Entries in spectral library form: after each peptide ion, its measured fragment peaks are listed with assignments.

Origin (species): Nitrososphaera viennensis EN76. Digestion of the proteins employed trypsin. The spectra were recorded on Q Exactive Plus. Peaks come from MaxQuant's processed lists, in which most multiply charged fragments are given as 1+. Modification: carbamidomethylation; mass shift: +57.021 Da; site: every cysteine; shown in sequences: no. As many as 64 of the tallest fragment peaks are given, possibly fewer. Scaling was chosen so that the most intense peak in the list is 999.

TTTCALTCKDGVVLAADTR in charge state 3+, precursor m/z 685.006
276.167; 999 <y2> / 646.352; 886 <y6> / 533.268; 701 <y5> / 745.421; 584 <y7> / 1141.604; 341
1850.918; 251 <y17> / 175.107; 234 <a2> / 462.230; 223 <y4> / 203.103; 211 <b2> / 185.092; 181 <b2-H2O>
1016.538; 180 <y10> / 901.507; 147 <y9> / 1589.834; 131 <y15> / 262.086; 130 <int(TC)> / 157.097; 125 <int(GV)>
333.122; 112 <int(TCA)> / 915.507; 109 / 286.140; 106 <b3-H2O> / 1308.597; 102 <b12> / 746.413; 101
242.114; 100 / 1144.635; 97 <y11> / 1749.863; 97 <y16> / 999.538; 96 / 227.102; 92
1209.524; 91 <b11> / 1304.670; 84 <y12> / 185.165; 82 <int(VL-CO)> / 199.107; 75 / 902.495; 70
391.192; 69 <y3> / 661.298; 69 / 759.904; 66 <y14²⁺> / 186.124; 64 / 430.089; 61
213.160; 57 <int(VL)> / 500.270; 56 / 844.484; 51 <y8> / 1309.582; 50 / 446.209; 48 <int(TCAL)>
175.119; 46 <y1> / 1309.771; 46 / 760.374; 45 / 267.120; 44 / 1142.584; 39
199.180; 36 / 1405.714; 34 <y13> / 1086.565; 34 / 147.112; 33 / 845.447; 32
185.128; 31 <int(AL)> / 234.091; 31 <int(TC-CO)> / 289.133; 30 <int(CK)> / 272.126; 30 <int(DGV)> / 1141.595; 29
355.072; 29 / 141.065; 28 / 232.074; 27 <int(CA)> / 359.027; 26 / 560.249; 25
400.216; 24 <int(KDGV)> / 345.159; 23 <int(CAL)> / 1007.430; 23 / 295.108; 22
Estimated confidence: confident